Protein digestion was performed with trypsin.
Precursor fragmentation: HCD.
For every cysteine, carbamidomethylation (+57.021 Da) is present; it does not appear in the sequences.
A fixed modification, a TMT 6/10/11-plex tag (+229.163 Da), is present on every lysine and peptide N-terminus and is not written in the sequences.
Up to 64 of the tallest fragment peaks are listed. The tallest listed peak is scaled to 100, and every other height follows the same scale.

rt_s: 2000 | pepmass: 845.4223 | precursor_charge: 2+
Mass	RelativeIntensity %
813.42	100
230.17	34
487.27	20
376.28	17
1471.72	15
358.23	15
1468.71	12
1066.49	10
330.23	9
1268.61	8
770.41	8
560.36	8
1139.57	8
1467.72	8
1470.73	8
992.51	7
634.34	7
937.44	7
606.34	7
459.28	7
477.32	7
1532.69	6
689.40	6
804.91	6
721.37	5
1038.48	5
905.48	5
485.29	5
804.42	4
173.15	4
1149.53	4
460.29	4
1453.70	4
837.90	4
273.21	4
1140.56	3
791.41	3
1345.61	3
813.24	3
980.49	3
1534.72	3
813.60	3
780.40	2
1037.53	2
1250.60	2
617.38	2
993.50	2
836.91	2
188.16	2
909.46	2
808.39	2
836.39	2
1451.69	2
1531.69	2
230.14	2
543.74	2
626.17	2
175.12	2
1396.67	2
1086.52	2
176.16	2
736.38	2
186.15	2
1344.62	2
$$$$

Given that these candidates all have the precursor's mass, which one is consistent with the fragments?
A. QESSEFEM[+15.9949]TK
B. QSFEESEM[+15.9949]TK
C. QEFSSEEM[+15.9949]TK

Option C: QEFSSEEM[+15.9949]TK.

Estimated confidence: almost certain, 99%
Ions assigned: 813.42 precursor-CH4SO++, 230.17 whole tag, 487.27 b2, 376.28 y1, 358.23 b1, 1066.49 b7, 330.23 a1, 1268.61 y9-CH4SO, 560.36 y3-CH4SO, 1139.57 y8-CH4SO, 992.51 y7-CH4SO, 634.34 b3, 937.44 b6, 606.34 a3, 459.28 a2, 477.32 y2, 689.40 y4-CH4SO, 721.37 b4, 1038.48 y7-H2O, 905.48 y6-CH4SO, 1149.53 b8-CH4SO, 460.29 y2-NH3, 836.91 precursor-NH3++, 808.39 b5, 736.38 y4-NH3